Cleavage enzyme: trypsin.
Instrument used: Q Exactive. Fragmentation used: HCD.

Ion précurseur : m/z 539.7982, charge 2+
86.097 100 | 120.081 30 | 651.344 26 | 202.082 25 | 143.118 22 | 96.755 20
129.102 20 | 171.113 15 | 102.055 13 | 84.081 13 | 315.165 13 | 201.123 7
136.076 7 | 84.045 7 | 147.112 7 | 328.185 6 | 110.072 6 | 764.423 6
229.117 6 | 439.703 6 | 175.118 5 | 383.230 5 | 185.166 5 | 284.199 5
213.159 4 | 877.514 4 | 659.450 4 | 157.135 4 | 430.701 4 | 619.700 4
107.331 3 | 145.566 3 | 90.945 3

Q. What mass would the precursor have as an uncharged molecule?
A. Multiplying (m/z − 1.00728) by 2 gives a neutral mass of 1077.582 Da.

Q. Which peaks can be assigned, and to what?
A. 175.118 = y1+ +R, 651.344 = y5+, 764.423 = y6+ +I, 877.514 = y7+ +L, 202.082 = b2+ +SN, 315.165 = b3+ +L, 201.123 = internal LD-CO, 229.117 = internal LD, 86.097 = immonium L/I, 120.081 = immonium F

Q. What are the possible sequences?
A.
- SNLILDFTR - secure, 98%